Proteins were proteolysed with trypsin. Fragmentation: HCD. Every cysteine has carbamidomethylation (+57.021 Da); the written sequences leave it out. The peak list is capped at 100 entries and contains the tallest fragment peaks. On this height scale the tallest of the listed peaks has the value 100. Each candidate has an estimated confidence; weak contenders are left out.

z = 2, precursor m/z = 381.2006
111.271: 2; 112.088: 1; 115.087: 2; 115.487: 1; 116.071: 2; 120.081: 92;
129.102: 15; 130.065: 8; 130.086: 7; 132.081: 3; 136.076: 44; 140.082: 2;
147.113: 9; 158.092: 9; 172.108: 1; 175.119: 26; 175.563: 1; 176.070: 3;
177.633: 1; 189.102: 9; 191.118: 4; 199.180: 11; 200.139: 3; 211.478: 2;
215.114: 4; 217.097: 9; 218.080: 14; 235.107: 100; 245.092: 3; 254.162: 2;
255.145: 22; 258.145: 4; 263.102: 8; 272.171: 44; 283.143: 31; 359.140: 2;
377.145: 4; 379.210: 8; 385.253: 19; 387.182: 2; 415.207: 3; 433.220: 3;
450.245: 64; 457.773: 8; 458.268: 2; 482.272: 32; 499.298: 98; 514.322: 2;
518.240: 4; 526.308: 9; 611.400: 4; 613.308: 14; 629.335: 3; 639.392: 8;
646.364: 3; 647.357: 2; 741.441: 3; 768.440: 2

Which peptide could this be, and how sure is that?
N(deam)FNLPR
Estimated confidence: 0.99
Other possibilities: nothing close

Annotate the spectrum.
y1 at 175.119, y2 at 272.171, y3 at 385.253, y4 at 499.298, y5 at 646.364, b2 at 263.102, b3 at 377.145, y1-NH3 at 158.092, y2-H2O at 254.162, y2-NH3 at 255.145, y4-NH3 at 482.272, y5-NH3 at 629.335, b2-H2O at 245.092, a2 at 235.107, immonium R-NH3 at 112.088, immonium F at 120.081

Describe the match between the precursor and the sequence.
The calculated m/z is 381.2007, so the error is -0.2 ppm.